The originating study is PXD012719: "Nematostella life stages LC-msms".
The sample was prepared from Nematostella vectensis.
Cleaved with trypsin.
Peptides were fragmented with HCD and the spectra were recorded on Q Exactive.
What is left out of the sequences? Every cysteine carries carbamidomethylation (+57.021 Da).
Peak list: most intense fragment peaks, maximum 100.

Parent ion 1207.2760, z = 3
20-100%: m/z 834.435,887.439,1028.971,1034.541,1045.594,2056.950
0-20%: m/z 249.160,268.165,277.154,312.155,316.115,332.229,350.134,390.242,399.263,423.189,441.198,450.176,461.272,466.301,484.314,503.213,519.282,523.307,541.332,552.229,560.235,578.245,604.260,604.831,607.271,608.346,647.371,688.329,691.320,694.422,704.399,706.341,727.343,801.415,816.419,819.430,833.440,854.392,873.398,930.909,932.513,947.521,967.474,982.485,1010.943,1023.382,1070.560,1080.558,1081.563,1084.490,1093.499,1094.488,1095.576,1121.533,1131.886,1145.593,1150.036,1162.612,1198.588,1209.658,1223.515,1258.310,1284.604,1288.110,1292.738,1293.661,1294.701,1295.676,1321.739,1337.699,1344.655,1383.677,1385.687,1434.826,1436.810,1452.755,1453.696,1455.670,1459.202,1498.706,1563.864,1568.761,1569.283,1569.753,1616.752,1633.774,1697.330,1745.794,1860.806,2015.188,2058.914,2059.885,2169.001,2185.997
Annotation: y3 +GKK (332.229) | y4 +E (461.272) | y5 +F (608.346) | y7 +PE (834.435) | y8 +L (947.521) | y9 +S (1034.541) | y10 +Q (1162.612) | y11 +M (1293.661) | y12 +C (1453.696) | y12^2 (727.343) | y13 +Y (1616.752) | y14 +E (1745.794) | y14^2 (873.398) | y15 +D (1860.806) | y15^2 (930.909) | y17 +PV (2056.950) | y17^2 (1028.971) | y18 +E (2185.997) | y18^2 (1093.499) | y19^2 +I (1150.036) | y21^2 +YL (1288.110) | y22^2 +L (1344.655) | y26^2 (1568.761) | y28^2 +KE (1697.330) | y28^3 (1131.886) | b4 (484.314) | b5 +G (541.332) | b6 +Y (704.399) | b7 +E (833.440) | b8 +V (932.513) | b9 +L (1045.594) | b9^2 (523.307) | b10^2 +Y (604.831) | b11 +L (1321.739) | b12 +I (1434.826) | b13 +E (1563.864) | y10-NH3 (1145.593) | y18-H2O^2 (1084.490) | y23-NH3^2 (1385.687) | b4-H2O (466.301) | b7-NH3 (816.419) | b21-H2O^2 (1284.604) | int LY-CO (249.160) | int LY (277.154) | int PVD (312.155) | int EGY (350.134) | int LYL (390.242) | int EPVD (441.198) | int PEFE (503.213) | int YLIE (519.282) | int PEFEG (560.235) | int PVDEY (604.260) | int PEFEGK (688.329)
Peptide call: LLKEGYEVLYLIEPVDEYCMQSLPEFEGKK
Confidence in the match: 0.99
Precursor error: +5.1 ppm | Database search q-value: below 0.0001 | Taxon: Nematostella vectensis | Order not shown by the fragments: K3-E4, P14-V15, P24-E25, G28-K30